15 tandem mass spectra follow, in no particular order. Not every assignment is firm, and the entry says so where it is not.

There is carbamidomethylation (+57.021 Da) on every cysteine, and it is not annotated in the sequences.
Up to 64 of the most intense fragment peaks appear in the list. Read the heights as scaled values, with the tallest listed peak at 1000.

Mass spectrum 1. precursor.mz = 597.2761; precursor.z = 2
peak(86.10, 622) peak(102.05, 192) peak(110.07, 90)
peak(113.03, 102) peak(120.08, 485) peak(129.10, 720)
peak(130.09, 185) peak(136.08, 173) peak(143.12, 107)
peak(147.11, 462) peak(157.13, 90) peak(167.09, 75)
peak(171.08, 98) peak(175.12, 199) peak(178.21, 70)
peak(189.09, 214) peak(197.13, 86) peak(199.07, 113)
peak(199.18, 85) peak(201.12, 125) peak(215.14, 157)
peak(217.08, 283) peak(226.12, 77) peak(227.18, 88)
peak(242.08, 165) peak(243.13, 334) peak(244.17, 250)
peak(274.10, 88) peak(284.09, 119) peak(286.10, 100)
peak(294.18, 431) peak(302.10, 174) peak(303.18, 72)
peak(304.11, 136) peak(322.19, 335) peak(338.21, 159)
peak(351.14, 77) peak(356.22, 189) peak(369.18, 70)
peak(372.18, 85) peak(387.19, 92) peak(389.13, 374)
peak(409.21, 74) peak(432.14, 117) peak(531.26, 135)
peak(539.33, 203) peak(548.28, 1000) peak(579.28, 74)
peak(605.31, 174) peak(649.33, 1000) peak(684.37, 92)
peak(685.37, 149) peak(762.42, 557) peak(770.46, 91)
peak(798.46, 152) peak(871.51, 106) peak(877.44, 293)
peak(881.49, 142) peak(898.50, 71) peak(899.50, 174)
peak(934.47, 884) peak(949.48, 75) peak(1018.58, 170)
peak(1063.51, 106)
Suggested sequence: (+42.01)-SEGDITPEFR picked at isotope +1
How sure: confident
Cleavages seen: 8 of 9
Peaks accounted for: imm. L/I at 86.10, a1 at 102.05, imm. F at 120.08, y1 at 175.12, int IT-H2O at 197.13, int IT at 215.14, int EGD-H2O at 284.09, int EGD at 302.10, y2 at 322.19, int GDIT at 387.19, y4-NH3 at 531.26, y4 at 548.28, y5 at 649.33, y6 at 762.42, y7 at 877.44, y8 at 934.47, y9 at 1063.51

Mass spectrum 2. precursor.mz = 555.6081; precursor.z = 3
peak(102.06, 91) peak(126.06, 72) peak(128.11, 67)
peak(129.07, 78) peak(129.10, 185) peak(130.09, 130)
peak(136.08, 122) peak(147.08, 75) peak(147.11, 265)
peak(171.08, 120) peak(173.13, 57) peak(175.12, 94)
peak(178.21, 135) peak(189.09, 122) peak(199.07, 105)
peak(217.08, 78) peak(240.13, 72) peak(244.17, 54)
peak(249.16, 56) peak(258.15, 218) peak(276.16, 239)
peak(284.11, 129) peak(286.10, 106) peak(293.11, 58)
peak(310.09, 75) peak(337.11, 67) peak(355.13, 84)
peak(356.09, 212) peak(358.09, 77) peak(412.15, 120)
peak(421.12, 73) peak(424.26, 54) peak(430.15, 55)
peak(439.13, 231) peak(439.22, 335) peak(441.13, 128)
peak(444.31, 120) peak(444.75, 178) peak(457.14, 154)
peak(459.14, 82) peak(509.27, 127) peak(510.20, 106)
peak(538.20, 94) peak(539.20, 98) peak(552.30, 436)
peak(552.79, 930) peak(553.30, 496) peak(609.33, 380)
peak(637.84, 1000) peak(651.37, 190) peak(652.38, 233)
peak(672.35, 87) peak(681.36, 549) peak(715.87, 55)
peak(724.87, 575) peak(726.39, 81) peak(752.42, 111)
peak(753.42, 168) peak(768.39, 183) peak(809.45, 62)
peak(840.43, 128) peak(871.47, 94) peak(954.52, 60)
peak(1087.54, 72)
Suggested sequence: (+42.01)-YLIS(+79.97)TGVKEIYEK
How sure: possible
Next best: (+42.01)-YLIST(+79.97)GVKEIYEK (possible)
Peaks accounted for, taking the likeliest candidate: imm. E at 102.06, y1-H2O at 129.10, y1-NH3 at 130.09, imm. Y at 136.08, y1 at 147.11, y2-H2O at 258.15, y2 at 276.16, y3 at 439.22, y4 at 552.30

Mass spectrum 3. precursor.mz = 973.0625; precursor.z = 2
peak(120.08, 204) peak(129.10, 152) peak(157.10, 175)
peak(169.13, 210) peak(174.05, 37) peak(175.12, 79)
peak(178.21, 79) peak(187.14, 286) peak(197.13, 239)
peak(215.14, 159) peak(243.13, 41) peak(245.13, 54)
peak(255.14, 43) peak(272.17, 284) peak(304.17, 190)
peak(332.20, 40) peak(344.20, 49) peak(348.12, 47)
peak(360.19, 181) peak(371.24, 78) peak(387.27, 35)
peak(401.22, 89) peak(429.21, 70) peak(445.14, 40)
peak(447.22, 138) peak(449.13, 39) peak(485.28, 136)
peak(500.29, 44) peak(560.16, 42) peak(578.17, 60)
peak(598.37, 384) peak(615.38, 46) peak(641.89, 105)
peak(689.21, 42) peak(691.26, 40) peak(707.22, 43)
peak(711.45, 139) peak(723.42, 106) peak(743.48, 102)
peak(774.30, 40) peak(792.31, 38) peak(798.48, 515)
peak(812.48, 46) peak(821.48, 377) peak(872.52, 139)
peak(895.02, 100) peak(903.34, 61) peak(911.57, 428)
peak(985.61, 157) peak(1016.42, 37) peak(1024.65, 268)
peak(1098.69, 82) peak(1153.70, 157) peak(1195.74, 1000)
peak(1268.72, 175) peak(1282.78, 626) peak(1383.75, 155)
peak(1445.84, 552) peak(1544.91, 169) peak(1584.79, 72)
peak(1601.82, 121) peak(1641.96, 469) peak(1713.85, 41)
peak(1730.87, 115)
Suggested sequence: (+42.01)-IFPVYSPIIEKVEVLR picked at isotope +1
How sure: confident
Cleavages seen: 13 of 15
Peaks accounted for: imm. F at 120.08, int PV-CO at 169.13, y1 at 175.12, int PV at 197.13, int IE-CO at 215.14, int IE at 243.13, int FP at 245.13, int FPV at 344.20, int PVY at 360.19, y3 at 387.27, int PVYS at 447.22, y10++ at 598.37, y5 at 615.38, y11++ at 641.89, y12++ at 723.42, y6 at 743.48, y14-H2O++ at 812.48, y14++ at 821.48, y7 at 872.52, y15++ at 895.02, y8 at 985.61, y9 at 1098.69, y10 at 1195.74, y11 at 1282.78, y12 at 1445.84, y13 at 1544.91, y14 at 1641.96

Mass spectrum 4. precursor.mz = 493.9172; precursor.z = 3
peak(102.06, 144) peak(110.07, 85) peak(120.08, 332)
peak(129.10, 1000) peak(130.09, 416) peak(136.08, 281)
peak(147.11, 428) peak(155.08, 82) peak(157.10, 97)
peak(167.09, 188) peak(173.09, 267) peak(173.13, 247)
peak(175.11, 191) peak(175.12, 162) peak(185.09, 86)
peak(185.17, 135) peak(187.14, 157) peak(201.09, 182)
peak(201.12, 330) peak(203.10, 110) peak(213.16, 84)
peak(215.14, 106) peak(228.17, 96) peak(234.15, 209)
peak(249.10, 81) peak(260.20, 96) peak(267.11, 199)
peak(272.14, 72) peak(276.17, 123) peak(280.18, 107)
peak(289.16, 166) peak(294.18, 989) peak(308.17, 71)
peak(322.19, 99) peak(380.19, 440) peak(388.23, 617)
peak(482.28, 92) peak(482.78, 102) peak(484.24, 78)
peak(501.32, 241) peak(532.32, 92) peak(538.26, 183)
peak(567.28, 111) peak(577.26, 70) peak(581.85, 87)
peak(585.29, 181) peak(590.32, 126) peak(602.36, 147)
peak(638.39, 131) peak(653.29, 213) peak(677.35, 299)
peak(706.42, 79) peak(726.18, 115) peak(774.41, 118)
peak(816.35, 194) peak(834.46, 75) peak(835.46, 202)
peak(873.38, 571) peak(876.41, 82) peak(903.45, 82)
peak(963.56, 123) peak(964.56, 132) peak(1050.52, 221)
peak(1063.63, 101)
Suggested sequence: no peptide assigned

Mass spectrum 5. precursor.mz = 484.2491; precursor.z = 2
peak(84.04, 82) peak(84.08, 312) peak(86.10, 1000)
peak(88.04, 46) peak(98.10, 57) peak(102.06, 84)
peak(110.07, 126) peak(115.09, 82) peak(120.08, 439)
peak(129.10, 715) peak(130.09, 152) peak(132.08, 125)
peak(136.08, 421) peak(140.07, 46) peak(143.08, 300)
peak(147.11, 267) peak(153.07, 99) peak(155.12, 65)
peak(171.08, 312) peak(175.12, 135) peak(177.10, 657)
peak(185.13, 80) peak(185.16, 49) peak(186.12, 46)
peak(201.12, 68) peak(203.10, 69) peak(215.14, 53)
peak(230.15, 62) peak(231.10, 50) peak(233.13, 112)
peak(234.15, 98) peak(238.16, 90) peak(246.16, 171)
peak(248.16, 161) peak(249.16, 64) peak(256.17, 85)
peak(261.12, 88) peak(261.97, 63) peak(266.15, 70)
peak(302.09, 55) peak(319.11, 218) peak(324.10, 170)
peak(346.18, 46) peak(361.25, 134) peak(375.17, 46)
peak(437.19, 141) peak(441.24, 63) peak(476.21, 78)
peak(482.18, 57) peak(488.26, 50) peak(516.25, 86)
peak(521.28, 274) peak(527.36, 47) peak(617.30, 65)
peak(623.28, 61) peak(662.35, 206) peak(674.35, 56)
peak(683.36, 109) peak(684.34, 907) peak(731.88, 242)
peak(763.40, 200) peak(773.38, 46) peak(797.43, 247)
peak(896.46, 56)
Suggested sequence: unidentified

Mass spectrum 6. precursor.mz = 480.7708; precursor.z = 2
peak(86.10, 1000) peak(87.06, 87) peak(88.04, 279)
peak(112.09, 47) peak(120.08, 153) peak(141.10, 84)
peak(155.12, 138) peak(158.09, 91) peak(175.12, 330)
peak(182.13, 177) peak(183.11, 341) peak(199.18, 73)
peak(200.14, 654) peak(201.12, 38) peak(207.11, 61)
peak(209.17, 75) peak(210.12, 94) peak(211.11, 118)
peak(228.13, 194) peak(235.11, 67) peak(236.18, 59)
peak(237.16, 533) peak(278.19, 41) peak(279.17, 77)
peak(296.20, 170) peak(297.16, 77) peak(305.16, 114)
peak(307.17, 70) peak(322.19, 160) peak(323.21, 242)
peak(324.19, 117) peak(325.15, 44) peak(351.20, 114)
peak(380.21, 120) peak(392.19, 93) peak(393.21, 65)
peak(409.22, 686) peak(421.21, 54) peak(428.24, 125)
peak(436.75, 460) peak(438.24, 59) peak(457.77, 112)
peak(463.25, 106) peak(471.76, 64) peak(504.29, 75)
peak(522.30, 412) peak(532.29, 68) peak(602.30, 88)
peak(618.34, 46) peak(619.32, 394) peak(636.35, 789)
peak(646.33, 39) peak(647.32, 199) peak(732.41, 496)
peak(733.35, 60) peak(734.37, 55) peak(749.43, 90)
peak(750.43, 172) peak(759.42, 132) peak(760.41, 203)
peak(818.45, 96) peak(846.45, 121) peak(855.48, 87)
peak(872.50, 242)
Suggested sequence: (+42.01)-APLNIYAR picked at isotope +1
How sure: confident
Cleavages seen: 5 of 7
Peaks accounted for: imm. L/I at 86.10, imm. N at 87.06, imm. R-NH3 at 112.09, y1-NH3 at 158.09, y1 at 175.12, a2 at 183.11, int LN-CO at 200.14, int YA-CO at 207.11, b2 at 211.11, int LN at 228.13, int YA at 235.11, a3 at 296.20, b3 at 324.19, y3-NH3 at 392.19, y3 at 409.22, b4-NH3 at 421.21, b4 at 438.24, precursor-NH3++ at 471.76, y4-H2O at 504.29, y4 at 522.30, y5-NH3 at 619.32, y5 at 636.35, y6-NH3 at 732.41, y6 at 749.43, y6 M+1 at 750.43

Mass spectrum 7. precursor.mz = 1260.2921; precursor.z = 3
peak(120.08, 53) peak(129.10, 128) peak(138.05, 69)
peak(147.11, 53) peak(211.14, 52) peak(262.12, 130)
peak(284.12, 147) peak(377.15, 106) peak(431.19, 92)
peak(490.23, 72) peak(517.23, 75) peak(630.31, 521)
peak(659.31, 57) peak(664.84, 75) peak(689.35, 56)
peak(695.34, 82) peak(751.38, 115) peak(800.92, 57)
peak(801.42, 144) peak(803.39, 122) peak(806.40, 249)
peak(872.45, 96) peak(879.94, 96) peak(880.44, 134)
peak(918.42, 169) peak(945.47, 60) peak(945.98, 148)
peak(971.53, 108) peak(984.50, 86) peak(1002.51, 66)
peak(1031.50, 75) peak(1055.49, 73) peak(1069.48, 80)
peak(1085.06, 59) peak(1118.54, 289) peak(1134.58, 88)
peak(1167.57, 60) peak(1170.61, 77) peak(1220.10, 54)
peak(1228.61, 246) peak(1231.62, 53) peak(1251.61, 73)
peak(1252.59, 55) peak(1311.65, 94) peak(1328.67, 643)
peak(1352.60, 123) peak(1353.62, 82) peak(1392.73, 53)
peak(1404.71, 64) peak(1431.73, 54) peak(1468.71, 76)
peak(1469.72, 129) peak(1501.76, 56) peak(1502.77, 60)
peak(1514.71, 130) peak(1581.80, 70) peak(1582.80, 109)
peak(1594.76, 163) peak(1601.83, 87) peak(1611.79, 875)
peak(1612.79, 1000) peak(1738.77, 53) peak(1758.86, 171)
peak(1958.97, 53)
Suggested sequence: DGSKELPKESVM(+15.99)LAVYGSLFPGEPISIDNAENDLK
How sure: confident
Precursor mass error: -3.0 ppm
Cleavages seen: 17 of 34
Peaks accounted for: imm. F at 120.08, y1-H2O at 129.10, y1 at 147.11, int LP at 211.14, int PGE at 284.12, int FPGE at 431.19, b5 at 517.23, b6 at 630.31, y12++ at 664.84, y6 at 689.35, b14++ at 751.38, b15++ at 800.92, y7 at 803.39, y15++ at 806.40, y16++ at 879.94, y16++ M+1 at 880.44, y8 at 918.42, b18-H2O++ at 945.47, b18-NH3++ at 945.98, b9 at 984.50, b19-NH3++ at 1002.51, y9 at 1031.50, y10 at 1118.54, b11 at 1170.61, y11 at 1231.62, y12-NH3 at 1311.65, y12 at 1328.67, b14 at 1501.76, b14 M+1 at 1502.77, y15-NH3 at 1594.76, y15 at 1611.79, y15 M+1 at 1612.79, y16 at 1758.86, y18 at 1958.97

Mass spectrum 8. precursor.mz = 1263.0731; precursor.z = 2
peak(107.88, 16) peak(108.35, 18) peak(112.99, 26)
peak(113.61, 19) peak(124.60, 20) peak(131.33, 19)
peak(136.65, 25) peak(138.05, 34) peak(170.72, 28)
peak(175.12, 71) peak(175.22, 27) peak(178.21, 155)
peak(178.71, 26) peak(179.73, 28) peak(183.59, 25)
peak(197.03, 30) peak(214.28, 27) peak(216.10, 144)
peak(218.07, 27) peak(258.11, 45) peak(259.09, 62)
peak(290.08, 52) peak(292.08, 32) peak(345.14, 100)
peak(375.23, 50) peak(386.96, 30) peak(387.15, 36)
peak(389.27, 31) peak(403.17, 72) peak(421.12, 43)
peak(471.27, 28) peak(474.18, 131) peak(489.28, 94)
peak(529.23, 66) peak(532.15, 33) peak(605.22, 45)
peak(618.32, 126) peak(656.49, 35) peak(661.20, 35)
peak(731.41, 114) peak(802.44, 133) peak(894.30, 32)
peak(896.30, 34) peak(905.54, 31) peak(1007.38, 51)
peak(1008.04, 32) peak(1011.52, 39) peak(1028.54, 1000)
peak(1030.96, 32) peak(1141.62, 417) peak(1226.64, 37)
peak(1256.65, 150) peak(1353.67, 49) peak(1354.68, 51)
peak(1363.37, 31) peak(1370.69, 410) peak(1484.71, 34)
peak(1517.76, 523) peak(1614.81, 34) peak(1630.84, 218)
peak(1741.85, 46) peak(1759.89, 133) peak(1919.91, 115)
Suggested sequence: SQEEMCELFNDLPEALENTVR picked at isotope +1
How sure: confident
Cleavages seen: 17 of 20
Peaks accounted for: y1 at 175.12, b2 at 216.10, int QE at 258.11, int EE at 259.09, int CE at 290.08, int MC at 292.08, b3 at 345.14, y3 at 375.23, int QEE at 387.15, int CEL at 403.17, int EMC at 421.12, y4-H2O at 471.27, b4 at 474.18, y4 at 489.28, b5 at 605.22, y5 at 618.32, y6 at 731.41, y7 at 802.44, b7 at 894.30, b8 at 1007.38, y9 at 1028.54, y10 at 1141.62, y11 at 1256.65, y12-NH3 at 1353.67, y12-NH3 M+1 at 1354.68, y12 at 1370.69, y13 at 1517.76, y14 at 1630.84, y15 at 1759.89, y16 at 1919.91

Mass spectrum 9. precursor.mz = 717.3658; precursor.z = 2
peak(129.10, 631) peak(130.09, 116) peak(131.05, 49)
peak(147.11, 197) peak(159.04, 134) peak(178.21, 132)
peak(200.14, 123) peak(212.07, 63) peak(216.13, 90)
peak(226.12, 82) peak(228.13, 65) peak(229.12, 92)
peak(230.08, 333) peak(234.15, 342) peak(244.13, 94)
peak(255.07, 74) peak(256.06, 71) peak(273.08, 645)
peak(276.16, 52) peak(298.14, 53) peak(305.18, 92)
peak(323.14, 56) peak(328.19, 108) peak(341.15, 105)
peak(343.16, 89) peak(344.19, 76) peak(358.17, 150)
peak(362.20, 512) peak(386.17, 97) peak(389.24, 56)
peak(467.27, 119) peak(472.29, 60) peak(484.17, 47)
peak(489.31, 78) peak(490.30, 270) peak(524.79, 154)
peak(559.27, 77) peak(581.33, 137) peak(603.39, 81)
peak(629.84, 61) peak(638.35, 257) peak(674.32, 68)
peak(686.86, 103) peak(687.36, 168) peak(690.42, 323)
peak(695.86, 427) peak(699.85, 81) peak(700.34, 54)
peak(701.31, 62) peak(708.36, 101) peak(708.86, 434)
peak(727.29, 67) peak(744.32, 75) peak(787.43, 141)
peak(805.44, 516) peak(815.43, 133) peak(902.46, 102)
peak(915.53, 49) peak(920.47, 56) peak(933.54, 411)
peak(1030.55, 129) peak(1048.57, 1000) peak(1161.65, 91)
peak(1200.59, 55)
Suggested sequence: (+42.01)-DN(+0.98)IDKDSLKGASK
How sure: probable
Next best: (+42.01)-DNIDKDSLKGASK picked at isotope +1 (unlikely)
Precursor mass error: +8.7 ppm
Cleavages seen: 11 of 12
Peaks accounted for, taking the likeliest candidate: y1-H2O at 129.10, y1-NH3 at 130.09, y1 at 147.11, y2-H2O at 216.13, int N(+0.98)I at 229.12, y2 at 234.15, int DK at 244.13, y3 at 305.18, y4-H2O at 344.19, y4 at 362.20, y9++ at 467.27, y5-H2O at 472.29, y5 at 490.30, y10++ at 524.79, y11++ at 581.33, y6 at 603.39, y12-H2O++ at 629.84, y7 at 690.42, precursor-H2O++ at 708.36, precursor-NH3++ at 708.86, y8-H2O at 787.43, y8 at 805.44, y9-H2O at 915.53, y9 at 933.54, y10-H2O at 1030.55, y10 at 1048.57, y11 at 1161.65, b11 at 1200.59

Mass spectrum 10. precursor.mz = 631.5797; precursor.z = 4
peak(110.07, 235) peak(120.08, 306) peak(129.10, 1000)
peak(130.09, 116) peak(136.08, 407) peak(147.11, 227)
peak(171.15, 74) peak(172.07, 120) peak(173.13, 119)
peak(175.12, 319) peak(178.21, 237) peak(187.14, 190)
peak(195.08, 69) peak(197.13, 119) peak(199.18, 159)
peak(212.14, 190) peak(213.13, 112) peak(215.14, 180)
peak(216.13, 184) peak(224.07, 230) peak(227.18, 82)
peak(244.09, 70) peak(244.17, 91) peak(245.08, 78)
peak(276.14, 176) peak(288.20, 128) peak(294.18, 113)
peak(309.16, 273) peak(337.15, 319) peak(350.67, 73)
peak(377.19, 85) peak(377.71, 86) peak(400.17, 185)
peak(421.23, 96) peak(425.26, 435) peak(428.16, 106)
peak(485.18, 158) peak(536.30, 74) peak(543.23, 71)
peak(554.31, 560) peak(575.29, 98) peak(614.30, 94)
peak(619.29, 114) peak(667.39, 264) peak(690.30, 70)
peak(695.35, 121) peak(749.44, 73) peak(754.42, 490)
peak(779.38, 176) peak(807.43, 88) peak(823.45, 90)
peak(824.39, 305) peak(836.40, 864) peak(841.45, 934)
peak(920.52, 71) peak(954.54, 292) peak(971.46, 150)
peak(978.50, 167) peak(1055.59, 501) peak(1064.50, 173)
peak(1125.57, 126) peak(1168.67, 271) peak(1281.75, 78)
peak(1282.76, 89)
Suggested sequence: M(+15.99)KTQNYDESKIITLSSLEHIR picked at isotope +1
How sure: confident
Cleavages seen: 14 of 20
Peaks accounted for: imm. H at 110.07, imm. Y at 136.08, y1 at 175.12, int IT-CO at 187.14, int IT-H2O at 197.13, int II-CO at 199.18, b2-CH4SO at 212.14, y3++ at 213.13, int IT at 215.14, int SK at 216.13, int II at 227.18, int DE at 245.08, b2 at 276.14, y2 at 288.20, b3 at 377.19, y6++ at 377.71, y7++ at 421.23, y3 at 425.26, y4-H2O at 536.30, y4 at 554.31, b5 at 619.29, y5 at 667.39, y6 at 754.42, y7-H2O at 823.45, y7 at 841.45, y8 at 954.54, y9 at 1055.59, y10 at 1168.67, y11 at 1281.75, y11 M+1 at 1282.76

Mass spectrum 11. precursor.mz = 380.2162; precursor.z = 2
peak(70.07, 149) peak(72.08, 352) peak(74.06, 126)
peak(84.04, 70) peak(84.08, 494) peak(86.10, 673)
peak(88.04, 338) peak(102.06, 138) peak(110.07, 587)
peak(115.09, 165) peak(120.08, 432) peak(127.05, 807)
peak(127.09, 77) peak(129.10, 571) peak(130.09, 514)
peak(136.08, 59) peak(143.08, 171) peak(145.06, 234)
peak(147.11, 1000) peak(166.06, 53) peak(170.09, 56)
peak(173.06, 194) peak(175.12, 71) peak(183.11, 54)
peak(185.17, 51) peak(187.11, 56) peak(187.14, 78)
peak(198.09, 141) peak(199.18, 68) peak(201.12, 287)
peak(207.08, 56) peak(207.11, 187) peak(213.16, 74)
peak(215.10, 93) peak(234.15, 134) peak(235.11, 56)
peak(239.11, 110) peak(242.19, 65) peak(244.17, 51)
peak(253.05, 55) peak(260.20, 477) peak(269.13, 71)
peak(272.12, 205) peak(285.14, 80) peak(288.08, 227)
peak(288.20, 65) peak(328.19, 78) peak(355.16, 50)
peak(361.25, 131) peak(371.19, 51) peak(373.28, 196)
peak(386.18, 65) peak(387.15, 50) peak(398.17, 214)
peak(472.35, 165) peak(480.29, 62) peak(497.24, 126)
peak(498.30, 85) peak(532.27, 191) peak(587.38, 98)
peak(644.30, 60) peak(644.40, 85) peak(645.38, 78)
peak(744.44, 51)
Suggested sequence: N(+0.98)GDVLIK
How sure: confident
Precursor mass error: +0.6 ppm
Cleavages seen: 6 of 6
Peaks accounted for: imm. V at 72.08, imm. K-NH3 at 84.08, imm. L/I at 86.10, a1 at 88.04, y1-H2O at 129.10, y1-NH3 at 130.09, a2 at 145.06, y1 at 147.11, b2 at 173.06, y2-H2O at 242.19, y2 at 260.20, int GDV at 272.12, b3 at 288.08, int DVL at 328.19, y3 at 373.28, b4 at 387.15, y4 at 472.35, y5 at 587.38, y6 at 644.40

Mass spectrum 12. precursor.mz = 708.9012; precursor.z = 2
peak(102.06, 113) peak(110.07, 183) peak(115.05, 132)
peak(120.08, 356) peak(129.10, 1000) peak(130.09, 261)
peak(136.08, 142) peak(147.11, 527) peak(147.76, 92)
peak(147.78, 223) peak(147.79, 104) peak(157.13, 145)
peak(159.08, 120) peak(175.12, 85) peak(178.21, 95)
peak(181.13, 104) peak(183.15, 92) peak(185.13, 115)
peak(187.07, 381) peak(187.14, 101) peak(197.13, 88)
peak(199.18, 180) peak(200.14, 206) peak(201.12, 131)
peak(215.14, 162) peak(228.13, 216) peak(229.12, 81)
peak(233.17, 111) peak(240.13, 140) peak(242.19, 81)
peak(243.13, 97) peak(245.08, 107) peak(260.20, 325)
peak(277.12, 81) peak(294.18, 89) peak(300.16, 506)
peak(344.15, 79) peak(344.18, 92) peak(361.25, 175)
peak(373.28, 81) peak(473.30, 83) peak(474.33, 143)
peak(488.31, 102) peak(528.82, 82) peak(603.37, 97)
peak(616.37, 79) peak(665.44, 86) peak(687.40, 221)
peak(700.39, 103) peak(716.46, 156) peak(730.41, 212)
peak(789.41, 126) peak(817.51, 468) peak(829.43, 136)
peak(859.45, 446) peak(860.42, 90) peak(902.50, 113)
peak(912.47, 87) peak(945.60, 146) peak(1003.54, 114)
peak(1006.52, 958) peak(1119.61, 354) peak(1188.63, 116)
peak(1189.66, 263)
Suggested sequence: (+42.01)-ALDEKTLEITLK picked at isotope +1
How sure: probable
Cleavages seen: 9 of 11
Peaks accounted for: imm. E at 102.06, y1-H2O at 129.10, y1-NH3 at 130.09, y1 at 147.11, y2-H2O at 242.19, y2 at 260.20, int TLE at 344.18, y3 at 361.25, y8++ at 473.30, y4 at 474.33, y9-H2O++ at 528.82, y5 at 603.37, y6 at 716.46, y7 at 817.51, y8 at 945.60, y10 at 1189.66

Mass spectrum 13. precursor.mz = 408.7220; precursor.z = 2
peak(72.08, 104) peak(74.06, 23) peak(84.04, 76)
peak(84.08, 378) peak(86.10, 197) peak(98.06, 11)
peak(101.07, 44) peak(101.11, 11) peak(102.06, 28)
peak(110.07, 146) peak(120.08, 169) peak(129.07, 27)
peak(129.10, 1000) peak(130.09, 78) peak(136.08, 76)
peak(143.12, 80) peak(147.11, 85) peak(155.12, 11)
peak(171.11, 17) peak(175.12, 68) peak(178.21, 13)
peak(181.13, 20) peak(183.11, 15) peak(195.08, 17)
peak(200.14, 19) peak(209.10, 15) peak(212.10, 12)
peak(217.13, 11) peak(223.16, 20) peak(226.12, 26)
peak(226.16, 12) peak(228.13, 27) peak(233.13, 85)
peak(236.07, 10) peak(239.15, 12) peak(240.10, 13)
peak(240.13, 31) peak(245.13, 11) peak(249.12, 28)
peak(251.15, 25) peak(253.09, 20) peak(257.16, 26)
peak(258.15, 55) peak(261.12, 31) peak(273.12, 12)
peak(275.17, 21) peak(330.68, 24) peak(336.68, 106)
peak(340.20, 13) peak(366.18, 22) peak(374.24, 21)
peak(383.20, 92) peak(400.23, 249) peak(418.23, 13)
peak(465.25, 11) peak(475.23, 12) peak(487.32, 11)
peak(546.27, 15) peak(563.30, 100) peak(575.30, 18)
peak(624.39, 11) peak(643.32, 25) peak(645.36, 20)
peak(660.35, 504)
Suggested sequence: unknown

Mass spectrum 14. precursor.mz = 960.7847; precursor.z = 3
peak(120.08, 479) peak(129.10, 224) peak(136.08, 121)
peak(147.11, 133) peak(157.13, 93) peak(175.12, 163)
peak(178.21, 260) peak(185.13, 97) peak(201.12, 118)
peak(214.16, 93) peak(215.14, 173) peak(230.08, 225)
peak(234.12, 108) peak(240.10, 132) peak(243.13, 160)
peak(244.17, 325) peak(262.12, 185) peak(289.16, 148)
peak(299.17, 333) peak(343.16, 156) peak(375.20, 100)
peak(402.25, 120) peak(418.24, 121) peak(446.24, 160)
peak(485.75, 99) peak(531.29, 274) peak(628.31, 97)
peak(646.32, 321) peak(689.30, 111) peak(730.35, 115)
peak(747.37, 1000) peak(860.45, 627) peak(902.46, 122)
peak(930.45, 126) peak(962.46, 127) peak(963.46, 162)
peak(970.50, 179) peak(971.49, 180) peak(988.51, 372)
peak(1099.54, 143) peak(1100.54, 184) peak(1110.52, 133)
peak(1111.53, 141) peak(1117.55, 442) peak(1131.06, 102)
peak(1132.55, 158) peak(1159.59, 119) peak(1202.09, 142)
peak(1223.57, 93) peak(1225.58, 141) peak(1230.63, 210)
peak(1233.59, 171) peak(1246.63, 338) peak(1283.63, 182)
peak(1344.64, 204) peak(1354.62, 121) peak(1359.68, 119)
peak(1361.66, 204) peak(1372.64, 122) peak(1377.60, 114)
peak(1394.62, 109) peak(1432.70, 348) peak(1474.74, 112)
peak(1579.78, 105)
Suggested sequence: (+42.01)-N(+0.98)GTYSDADRGSIQIEIEQLTDEINR
How sure: possible
Next best: (+42.01)-NGTYSDADRGSIQ(+0.98)IEIEQLTDEINR (unlikely)
Peaks accounted for, taking the likeliest candidate: imm. Y at 136.08, y1 at 175.12, int SI at 201.12, int LT at 215.14, int IE at 243.13, y2 at 289.16, y3 at 402.25, y8-H2O++ at 485.75, y4 at 531.29, y5-H2O at 628.31, y5 at 646.32, y6 at 747.37, y7 at 860.45, y8-H2O at 970.50, y8-NH3 at 971.49, y8 at 988.51, y9-H2O at 1099.54, y9-H2O M+1 at 1100.54, y9 at 1117.55, y10 at 1230.63, y11 at 1359.68

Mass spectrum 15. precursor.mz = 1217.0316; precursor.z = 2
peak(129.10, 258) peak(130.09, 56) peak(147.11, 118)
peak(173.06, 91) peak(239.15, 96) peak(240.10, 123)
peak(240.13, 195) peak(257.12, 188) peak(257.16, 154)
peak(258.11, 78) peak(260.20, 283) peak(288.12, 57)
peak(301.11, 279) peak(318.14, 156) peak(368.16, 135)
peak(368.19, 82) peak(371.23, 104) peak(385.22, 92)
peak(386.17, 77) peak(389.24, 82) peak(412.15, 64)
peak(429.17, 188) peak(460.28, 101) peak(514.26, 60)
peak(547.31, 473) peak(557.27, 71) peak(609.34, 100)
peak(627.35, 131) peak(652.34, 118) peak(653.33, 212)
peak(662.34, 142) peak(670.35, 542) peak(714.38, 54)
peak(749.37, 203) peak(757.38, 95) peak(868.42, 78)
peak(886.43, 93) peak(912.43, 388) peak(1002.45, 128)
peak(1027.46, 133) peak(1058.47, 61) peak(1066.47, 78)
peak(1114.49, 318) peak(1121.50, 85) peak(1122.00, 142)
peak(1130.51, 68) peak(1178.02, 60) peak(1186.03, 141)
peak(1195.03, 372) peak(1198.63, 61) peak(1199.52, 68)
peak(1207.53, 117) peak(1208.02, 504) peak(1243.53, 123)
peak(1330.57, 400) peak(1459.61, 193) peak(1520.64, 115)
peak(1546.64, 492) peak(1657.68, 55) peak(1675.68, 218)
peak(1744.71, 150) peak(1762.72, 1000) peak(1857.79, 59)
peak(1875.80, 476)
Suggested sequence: (+42.01)-EQ(+0.98)QKISESESESDYSDSAEIK picked at isotope +1
How sure: probable
Cleavages seen: 19 of 20
Peaks accounted for: y1-H2O at 129.10, y1-NH3 at 130.09, y1 at 147.11, int QK at 257.16, int Q(+0.98)Q at 258.11, y2 at 260.20, int SAE at 288.12, y3-H2O at 371.23, y3 at 389.24, y4 at 460.28, y5 at 547.31, y6 at 662.34, y7 at 749.37, y8 at 912.43, y18++ at 1002.45, y9 at 1027.46, y19++ at 1066.47, y10 at 1114.49, y20-H2O++ at 1122.00, precursor-H2O++ at 1207.53, precursor-NH3++ at 1208.02, y11 at 1243.53, y12 at 1330.57, y13 at 1459.61, b13 at 1520.64, y14 at 1546.64, y15-H2O at 1657.68, y15 at 1675.68, y16-H2O at 1744.71, y16 at 1762.72, y17-H2O at 1857.79, y17 at 1875.80

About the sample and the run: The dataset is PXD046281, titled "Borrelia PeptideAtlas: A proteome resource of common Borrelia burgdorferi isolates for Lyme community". The sample under study is from Borreliella burgdorferi.